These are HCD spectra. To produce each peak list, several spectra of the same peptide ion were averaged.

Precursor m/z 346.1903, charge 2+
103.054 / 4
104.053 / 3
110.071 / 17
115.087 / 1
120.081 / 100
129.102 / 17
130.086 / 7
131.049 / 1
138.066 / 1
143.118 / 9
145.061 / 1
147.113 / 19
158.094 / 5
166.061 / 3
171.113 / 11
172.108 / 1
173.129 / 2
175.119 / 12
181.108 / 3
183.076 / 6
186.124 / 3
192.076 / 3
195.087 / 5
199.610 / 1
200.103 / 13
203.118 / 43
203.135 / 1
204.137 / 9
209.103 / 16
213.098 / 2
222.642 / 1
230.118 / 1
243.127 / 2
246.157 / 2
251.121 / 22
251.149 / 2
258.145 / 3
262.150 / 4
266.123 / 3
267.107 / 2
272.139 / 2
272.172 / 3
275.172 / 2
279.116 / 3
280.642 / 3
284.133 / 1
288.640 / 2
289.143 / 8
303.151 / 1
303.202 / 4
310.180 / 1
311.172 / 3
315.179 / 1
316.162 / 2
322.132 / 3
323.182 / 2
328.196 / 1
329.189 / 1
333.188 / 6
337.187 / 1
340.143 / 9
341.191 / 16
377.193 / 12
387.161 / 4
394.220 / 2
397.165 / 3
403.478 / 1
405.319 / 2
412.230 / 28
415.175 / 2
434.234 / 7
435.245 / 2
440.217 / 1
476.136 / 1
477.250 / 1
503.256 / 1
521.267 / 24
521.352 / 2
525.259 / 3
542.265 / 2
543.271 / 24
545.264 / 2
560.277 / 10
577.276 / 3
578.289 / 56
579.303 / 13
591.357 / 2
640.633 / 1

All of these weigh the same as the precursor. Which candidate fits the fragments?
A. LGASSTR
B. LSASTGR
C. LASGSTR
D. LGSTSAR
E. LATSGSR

D. The matched b and y ions number 5 for A, 3 for B, 3 for C, 8 for D and 3 for E.

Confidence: very strong
Labelled peaks: 175.119 = y1, 246.157 = y2, 333.188 = y3, 434.234 = y4, 521.267 = y5, 578.289 = y6, 171.113 = b2, 258.145 = b3, 158.094 = y1-NH3, 315.179 = y3-H2O, 316.162 = y3-NH3, 503.256 = y5-H2O, 560.277 = y6-H2O, 280.642 = y6-H2O++, 143.118 = a2, 337.187 = precursor-H2O++, 435.245 = y4 isotope